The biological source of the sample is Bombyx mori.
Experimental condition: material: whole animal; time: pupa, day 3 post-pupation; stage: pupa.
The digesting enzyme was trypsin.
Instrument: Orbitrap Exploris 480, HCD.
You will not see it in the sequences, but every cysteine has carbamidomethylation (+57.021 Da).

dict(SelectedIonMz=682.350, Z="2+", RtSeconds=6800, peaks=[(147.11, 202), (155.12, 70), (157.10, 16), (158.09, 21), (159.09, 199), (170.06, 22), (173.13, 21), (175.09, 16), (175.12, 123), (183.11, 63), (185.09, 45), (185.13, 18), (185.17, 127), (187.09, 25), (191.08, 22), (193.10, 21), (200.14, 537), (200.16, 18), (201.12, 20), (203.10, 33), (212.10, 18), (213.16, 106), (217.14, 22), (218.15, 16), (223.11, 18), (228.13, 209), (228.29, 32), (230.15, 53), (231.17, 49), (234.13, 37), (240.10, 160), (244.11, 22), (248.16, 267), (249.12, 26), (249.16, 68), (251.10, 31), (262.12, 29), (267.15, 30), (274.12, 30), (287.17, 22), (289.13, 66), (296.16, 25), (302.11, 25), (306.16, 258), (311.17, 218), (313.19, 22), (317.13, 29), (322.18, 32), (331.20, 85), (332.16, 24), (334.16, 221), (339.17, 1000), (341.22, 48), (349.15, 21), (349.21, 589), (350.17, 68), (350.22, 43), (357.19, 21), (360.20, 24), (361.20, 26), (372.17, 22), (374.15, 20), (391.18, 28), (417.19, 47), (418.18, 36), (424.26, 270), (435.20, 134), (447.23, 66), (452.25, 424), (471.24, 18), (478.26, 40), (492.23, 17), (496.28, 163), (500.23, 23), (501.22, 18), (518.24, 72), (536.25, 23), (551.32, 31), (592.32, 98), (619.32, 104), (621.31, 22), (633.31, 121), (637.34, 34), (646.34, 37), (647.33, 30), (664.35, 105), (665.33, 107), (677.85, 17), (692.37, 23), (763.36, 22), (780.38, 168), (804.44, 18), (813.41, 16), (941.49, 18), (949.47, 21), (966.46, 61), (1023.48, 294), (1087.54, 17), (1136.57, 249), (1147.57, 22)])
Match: NILGWFWSANR
Assignment confidence: secure
Close rivals: nothing close
Modifications: none | Elemental formula: C65H90N18O15 | Calculated monoisotopic mass: 1362.6833 Da | Cleavages seen: 8 of 10 | Source protein: Lectin 4 C-type lectin (692946, Q2F5Q5) | Residues: 124-134 | Species: Bombyx mori | Precursor neutral mass: 1362.685 Da
Ion assignments:
175.12,y1
360.20,y3
447.23,y4
633.31,y5
780.38,y6
966.46,y7
1023.48,y8
1136.57,y9
228.13,b2
341.22,b3
158.09,y1-NH3
200.14,a2
492.23,int FWSA
159.09,imm. W